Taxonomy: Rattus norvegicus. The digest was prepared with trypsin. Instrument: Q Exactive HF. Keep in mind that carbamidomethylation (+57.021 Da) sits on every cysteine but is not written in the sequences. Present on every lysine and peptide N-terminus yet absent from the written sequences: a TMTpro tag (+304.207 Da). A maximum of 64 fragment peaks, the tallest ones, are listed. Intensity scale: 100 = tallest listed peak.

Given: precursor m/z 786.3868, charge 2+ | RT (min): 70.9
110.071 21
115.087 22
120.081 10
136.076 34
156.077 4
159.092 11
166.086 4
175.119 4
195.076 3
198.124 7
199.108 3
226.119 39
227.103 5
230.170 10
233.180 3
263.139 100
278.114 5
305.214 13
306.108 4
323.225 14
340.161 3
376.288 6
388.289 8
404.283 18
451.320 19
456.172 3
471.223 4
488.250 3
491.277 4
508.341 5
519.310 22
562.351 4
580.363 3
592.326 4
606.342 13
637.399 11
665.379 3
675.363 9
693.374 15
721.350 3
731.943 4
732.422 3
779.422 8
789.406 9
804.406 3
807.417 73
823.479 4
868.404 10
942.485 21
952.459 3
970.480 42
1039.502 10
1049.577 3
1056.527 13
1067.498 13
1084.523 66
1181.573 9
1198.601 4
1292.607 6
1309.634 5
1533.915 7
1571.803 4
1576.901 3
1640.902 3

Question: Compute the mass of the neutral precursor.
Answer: Evaluating 2 × (m/z − 1.00728) gives 1570.759 Da.

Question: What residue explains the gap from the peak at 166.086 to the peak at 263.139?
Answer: They sit 97.053 apart, and that matches proline (P) (residue mass 97.053).

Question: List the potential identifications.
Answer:
#1 VDSSNYNPQPF | 99%

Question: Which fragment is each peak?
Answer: immonium F at 120.081, immonium Y at 136.076, y1 at 166.086, int(PQ-CO) at 198.124, int(PQ) at 226.119, y2 at 263.139, int(NY) at 278.114, whole tag at 305.214, int(NPQ) at 340.161, a1 at 376.288, b1 at 404.283, y4-NH3 at 471.223, y4 at 488.250, b2 at 519.310, b3 at 606.342, a4 at 665.379, b4-H2O at 675.363, b4 at 693.374, a5 at 779.422, b5-H2O at 789.406, b5 at 807.417, a6 at 942.485, b6 at 970.480, a7 at 1056.527, b7-NH3 at 1067.498, b7 at 1084.523, b8 at 1181.573, b9-NH3 at 1292.607, b9 at 1309.634